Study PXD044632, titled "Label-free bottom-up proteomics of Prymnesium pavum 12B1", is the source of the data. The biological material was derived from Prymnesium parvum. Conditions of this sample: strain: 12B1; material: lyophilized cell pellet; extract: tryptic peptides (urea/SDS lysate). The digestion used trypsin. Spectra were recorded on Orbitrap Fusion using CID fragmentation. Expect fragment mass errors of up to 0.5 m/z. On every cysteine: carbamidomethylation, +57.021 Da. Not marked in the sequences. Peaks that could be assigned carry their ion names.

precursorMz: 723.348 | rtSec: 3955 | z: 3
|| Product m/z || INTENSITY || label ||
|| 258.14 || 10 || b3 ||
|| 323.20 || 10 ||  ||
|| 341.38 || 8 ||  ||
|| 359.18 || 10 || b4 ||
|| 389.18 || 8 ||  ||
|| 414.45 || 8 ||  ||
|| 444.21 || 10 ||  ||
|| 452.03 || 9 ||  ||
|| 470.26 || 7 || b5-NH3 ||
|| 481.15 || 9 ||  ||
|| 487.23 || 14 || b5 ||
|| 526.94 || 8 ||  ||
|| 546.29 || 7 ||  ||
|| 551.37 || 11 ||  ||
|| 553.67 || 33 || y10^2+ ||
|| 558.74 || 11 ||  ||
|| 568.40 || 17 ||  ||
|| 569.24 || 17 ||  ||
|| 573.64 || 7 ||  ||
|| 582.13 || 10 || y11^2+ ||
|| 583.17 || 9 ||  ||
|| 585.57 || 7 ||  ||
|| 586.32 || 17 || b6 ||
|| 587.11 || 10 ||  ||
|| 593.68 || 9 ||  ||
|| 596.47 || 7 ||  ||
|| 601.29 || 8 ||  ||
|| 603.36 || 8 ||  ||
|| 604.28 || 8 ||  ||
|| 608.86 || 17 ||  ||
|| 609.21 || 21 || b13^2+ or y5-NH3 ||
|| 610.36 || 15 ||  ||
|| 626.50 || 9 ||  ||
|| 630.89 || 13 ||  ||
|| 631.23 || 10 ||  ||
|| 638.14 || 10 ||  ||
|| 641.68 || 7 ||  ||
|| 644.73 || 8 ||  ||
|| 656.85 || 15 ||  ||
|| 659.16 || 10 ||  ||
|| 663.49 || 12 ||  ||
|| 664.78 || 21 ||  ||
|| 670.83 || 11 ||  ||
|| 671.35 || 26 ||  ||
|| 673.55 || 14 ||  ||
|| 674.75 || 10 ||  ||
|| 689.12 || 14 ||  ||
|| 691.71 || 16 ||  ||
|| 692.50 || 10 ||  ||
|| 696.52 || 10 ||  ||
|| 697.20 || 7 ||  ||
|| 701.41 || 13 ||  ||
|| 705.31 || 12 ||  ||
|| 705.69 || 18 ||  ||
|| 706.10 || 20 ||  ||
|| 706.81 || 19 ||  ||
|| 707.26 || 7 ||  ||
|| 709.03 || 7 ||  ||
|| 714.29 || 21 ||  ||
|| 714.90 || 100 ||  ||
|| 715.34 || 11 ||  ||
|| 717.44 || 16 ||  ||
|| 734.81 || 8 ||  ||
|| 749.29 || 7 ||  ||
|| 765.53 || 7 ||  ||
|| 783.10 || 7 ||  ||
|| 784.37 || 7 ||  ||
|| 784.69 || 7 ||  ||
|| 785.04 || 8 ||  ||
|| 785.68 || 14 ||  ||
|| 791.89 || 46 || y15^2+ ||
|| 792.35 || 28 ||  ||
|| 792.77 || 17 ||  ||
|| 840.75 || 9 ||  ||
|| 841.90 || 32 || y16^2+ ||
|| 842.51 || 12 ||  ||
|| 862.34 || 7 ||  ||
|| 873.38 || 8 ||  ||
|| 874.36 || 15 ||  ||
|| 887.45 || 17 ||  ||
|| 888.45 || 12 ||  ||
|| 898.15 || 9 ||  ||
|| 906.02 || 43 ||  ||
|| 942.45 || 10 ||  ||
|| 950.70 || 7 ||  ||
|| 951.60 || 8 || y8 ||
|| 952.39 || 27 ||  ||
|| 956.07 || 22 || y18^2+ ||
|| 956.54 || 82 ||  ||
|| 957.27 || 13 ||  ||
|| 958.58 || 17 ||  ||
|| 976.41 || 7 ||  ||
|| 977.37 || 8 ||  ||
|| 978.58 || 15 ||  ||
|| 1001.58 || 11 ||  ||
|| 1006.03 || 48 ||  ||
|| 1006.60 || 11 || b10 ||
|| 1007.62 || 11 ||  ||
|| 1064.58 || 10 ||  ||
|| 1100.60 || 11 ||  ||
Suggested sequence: SAVTQVPHEGGPGPEVTCFAK (near certain)
Theoretical neutral mass: 2167.0368 Da
Share of listed intensity explained: 16%
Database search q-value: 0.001
From protein: Uncharacterized protein (AB1Y20_017636, A0AB34JNQ8)
Position in protein: 418-438
Residues the ladder does not order: S1-V3, P7-G10, P12-G13, P14-K21